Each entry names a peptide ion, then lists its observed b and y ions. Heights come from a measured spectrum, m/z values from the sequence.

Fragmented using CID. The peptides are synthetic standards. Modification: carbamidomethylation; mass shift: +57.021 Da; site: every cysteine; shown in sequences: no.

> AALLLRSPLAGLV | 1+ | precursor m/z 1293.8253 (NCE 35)
369.2496; 43 b4+
482.3337; 108 b5+
569.3657; 215 y6+
638.4348; 839 b6+
656.3978; 344 y7+
725.4669; 452 b7+
812.4988; 108 y8+
822.5196; 75 b8+
925.5829; 151 y9+
935.6036; 194 b9+
1006.6407; 247 b10+
1038.6670; 140 y10+
1063.6622; 323 b11+
1151.7511; 172 y11+
1176.7463; 1000 b12+
1222.7882; 54 y12+

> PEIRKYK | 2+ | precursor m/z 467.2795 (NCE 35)
147.1128; 140 y1+
227.1026; 800 b2+
248.6475; 10 b4++
310.1761; 260 y2+
312.6950; 110 b5++
340.1867; 60 b3+
354.2318; 470 y5++
394.2267; 600 b6++
418.7531; 160 y6++
438.2711; 120 y3+
496.2878; 130 b4+
594.3722; 130 y4+
624.3828; 730 b5+
707.4563; 1000 y5+
787.4461; 870 b6+
836.4988; 160 y6+

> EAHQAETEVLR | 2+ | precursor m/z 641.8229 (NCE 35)
288.2030; 30 y2+
338.1459; 90 b3+
387.2714; 60 y3+
448.6909; 30 b8++
466.2045; 80 b4+
516.3140; 40 y4+
537.2416; 50 b5+
541.7831; 1000 y9++
577.3016; 120 y10++
617.3617; 120 y5+
666.2842; 30 b6+
746.4043; 180 y6+
817.4414; 420 y7+
896.3745; 20 b8+
945.5000; 280 y8+
995.4429; 20 b9+
1108.5270; 20 b10+

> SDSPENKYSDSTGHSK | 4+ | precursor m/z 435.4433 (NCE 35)
203.0663; 130 b2+
290.0983; 20 b3+
308.6561; 60 y6++
366.1696; 20 y7++
371.2037; 20 y3+
408.5266; 100 y11+++
409.6856; 90 y8++
428.2252; 20 y4+
461.2010; 10 b8++
483.8917; 100 y13+++
491.2173; 30 y9++
512.9023; 1000 y14+++
516.1936; 10 b5+
529.2729; 10 y5+
531.5535; 10 b15+++
551.2447; 40 y15+++
555.2647; 10 y10++
562.2305; 10 b10++
612.2862; 10 y11++
676.8075; 10 y12++

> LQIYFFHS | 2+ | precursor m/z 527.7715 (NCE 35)
242.1499; 580 b2+
243.1088; 80 y2+
355.2340; 190 b3+
390.1772; 50 y3+
407.2001; 90 y6++
471.2294; 870 y7++
475.2502; 350 b7++
518.2973; 280 b4+
537.2456; 90 y4+
665.3657; 30 b5+
700.3090; 480 y5+
812.4341; 30 b6+
813.3930; 1000 y6+
941.4516; 20 y7+

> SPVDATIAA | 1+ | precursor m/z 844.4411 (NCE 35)
399.1874; 120 b4+
470.2245; 200 b5+
561.2878; 20 y6+
571.2722; 280 b6+
684.3563; 1000 b7+
755.3934; 640 b8+

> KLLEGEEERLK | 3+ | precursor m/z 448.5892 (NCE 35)
147.1128; 32 y1+
208.6526; 16 y3++
242.1863; 16 b2+
273.1739; 63 y4++
337.6952; 79 y5++
355.2704; 16 b3+
416.2980; 32 y3+
430.7273; 143 y7++
484.3130; 32 b4+
495.2485; 79 y8++
541.3344; 16 b5+
542.7853; 48 b9++
545.3406; 48 y4+
551.7906; 349 y9++
599.3273; 143 b10++
608.3326; 1000 y10++
670.3770; 32 b6+
674.3832; 32 y5+

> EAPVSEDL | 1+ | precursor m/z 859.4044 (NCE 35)
397.2082; 30 b4+
463.2035; 80 y4+
484.2402; 20 b5+
613.2828; 120 b6+
659.3246; 1000 y6+
728.3098; 120 b7+

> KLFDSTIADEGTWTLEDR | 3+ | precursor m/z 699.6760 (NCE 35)
242.1863; 26 b2+
290.1459; 195 y2+
317.1638; 13 y5++
389.2547; 65 b3+
403.2263; 26 b7++
410.2034; 156 y6++
419.1885; 428 y3+
438.7449; 78 b8++
460.7273; 26 y7++
489.2380; 91 y8++
496.2584; 117 b9++
504.2816; 130 b4+
532.2725; 532 y4+
553.7593; 65 y9++
560.7797; 247 b10++
589.2904; 156 b11++
591.3137; 104 b5+
611.2728; 286 y10++
633.3203; 1000 y5+
639.8143; 480 b12++
646.7913; 195 y11++
692.3614; 117 b6+
732.8539; 260 b13++
753.8572; 52 y13++
783.3777; 403 b14++
797.3732; 52 y14++
805.4454; 403 b7+
819.3995; 442 y6+
839.9198; 286 b15++
854.8867; 52 y15++
876.4825; 208 b8+
904.4411; 428 b16++
920.4472; 234 y7+
928.4209; 169 y16++
961.9545; 169 b17++
977.4687; 182 y8+
984.9629; 286 y17++
991.5095; 299 b9+
1106.5112; 26 y9+
1120.5521; 221 b10+
1177.5735; 78 b11+
1221.5382; 26 y10+
1278.6212; 91 b12+

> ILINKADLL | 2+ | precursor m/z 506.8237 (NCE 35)
227.1754; 420 b2+
245.1860; 40 y2+
340.2595; 60 b3+
384.7343; 30 b7++
393.7396; 80 y7++
431.2500; 20 y4+
441.2764; 110 b8++
450.2816; 40 y8++
454.3024; 30 b4+
559.3450; 40 y5+
582.3973; 30 b5+
653.4344; 30 b6+
673.3879; 290 y6+
768.4614; 190 b7+
786.4720; 1000 y7+
881.5455; 280 b8+
899.5560; 80 y8+

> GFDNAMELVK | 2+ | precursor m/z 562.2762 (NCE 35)
205.0972; 210 b2+
246.1812; 140 y2+
320.1241; 160 b3+
359.2653; 200 y3+
434.1670; 110 b4+
460.2313; 160 y8++
488.3079; 670 y4+
505.2041; 330 b5+
533.7655; 130 y9++
619.3484; 990 y5+
636.2446; 90 b6+
690.3855; 260 y6+
765.2872; 70 b7+
804.4284; 360 y7+
878.3713; 140 b8+
919.4553; 1000 y8+
977.4397; 930 b9+

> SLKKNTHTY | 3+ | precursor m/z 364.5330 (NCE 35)
165.1128; 140 b3++
182.0812; 210 y1+
201.1234; 90 b2+
283.1288; 270 y2+
286.1818; 460 b5++
318.1428; 20 y5++
329.2183; 160 b3+
336.7056; 20 b6++
382.1903; 160 y6++
405.2350; 730 b7++
446.2378; 1000 y7++
455.7589; 480 b8++
521.2354; 50 y4+
635.2784; 10 y5+
763.3734; 30 y6+

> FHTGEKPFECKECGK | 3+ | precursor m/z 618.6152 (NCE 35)
285.1346; 430 b2+
286.6268; 70 b5++
350.6743; 20 b6++
364.1649; 50 y3+
386.1823; 50 b3+
391.1702; 50 y6++
472.7349; 10 b8++
493.2075; 30 y4+
529.2257; 20 y8++
537.2562; 10 b9++
572.2463; 20 b5+
577.7521; 100 y9++
641.7996; 90 y10++
681.3190; 10 b11++
700.3413; 10 b6+
706.3209; 20 y11++
734.8316; 400 y12++
745.8403; 20 b12++
781.3331; 40 y6+
785.3554; 1000 y13++
854.3663; 70 b14++
910.3757; 20 y7+
1073.5051; 10 b9+
1154.4969; 50 y9+